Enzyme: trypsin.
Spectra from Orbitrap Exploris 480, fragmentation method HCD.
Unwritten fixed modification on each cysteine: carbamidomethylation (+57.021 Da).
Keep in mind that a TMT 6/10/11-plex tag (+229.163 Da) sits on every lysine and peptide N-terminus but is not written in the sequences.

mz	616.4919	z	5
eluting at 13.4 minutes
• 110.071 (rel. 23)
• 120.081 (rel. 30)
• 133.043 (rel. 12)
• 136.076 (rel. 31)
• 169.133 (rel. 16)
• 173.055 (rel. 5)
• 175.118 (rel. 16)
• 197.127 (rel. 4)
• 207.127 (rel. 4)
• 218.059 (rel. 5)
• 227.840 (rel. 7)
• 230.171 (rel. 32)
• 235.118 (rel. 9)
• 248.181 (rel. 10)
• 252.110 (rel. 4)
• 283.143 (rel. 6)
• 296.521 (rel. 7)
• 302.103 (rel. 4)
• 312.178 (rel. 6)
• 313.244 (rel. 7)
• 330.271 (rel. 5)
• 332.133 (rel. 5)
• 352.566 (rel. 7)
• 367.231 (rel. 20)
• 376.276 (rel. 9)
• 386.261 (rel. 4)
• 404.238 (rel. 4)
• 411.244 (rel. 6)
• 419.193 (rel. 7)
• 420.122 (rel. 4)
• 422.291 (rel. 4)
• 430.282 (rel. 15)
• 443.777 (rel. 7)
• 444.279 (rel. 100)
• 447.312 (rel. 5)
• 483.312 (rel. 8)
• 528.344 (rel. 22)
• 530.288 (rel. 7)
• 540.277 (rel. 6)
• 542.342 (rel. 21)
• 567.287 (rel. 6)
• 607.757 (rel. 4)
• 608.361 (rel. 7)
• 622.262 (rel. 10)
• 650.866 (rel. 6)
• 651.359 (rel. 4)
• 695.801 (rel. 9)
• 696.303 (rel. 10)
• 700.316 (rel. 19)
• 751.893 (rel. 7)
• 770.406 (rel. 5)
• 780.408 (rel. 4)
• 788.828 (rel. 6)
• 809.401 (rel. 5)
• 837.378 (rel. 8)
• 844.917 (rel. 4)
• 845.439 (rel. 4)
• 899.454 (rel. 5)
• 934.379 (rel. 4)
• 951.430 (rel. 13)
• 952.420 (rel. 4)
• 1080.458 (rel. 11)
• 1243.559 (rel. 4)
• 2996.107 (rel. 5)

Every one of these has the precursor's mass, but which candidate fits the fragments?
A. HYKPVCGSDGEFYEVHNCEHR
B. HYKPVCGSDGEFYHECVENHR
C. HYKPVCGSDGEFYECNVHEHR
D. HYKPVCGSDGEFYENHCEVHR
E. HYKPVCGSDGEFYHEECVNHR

Option D: HYKPVCGSDGEFYENHCEVHR. Ion matches (b and y): 16 for A, 15 for B, 16 for C, 20 for D and 15 for E.

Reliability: secure
Peaks accounted for: 110.071 imm. H; 120.081 imm. F; 133.043 imm. C(cam); 136.076 imm. Y; 169.133 internal PV-CO; 173.055 internal DG; 175.118 y1; 197.127 internal PV; 218.059 internal CG; 230.171 intact tag; 252.110 internal NH; 296.521 b3(3+); 312.178 y2; 367.231 b1; 411.244 y3; 419.193 y6(2+); 444.279 b3(2+); 530.288 b2; 542.342 b5(2+); 622.262 y9(2+); 650.866 b7(2+); 695.801 y10(2+); 696.303 y10(2+)+i; 700.316 y5; 751.893 b9(2+); 780.408 b10(2+); 788.828 y12(2+); 837.378 y6; 844.917 b11(2+); 934.379 y7-NH3; 951.430 y7; 1080.458 y8